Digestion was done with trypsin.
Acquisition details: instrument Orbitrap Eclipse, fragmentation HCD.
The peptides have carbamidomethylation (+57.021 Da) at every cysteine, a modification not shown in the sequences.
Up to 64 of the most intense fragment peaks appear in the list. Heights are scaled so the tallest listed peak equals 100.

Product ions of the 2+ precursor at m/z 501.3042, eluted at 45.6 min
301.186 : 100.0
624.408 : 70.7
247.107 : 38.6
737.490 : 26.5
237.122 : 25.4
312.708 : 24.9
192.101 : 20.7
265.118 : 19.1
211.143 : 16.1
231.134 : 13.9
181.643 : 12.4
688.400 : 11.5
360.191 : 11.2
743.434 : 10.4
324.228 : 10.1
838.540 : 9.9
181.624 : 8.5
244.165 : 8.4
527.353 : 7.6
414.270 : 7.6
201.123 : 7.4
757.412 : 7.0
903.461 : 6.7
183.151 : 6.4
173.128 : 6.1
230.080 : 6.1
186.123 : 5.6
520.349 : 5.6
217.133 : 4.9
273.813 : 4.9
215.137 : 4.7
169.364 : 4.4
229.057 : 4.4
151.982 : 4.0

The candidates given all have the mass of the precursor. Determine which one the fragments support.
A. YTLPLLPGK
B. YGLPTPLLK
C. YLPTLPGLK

Option A, YTLPLLPGK.

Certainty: 0.99
Fragment assignments: LP-CO internal 183.151; y2-H2O+ 186.123; LP internal 211.143; TL internal 215.137; a2+ 237.122; b2-H2O+ 247.107; b2+ 265.118; y3+ 301.186; y6++ 312.708; LPL internal 324.228; b3-H2O+ 360.191; y4+ 414.270; y5+ 527.353; y6+ 624.408; y7+ 737.490; y8+ 838.540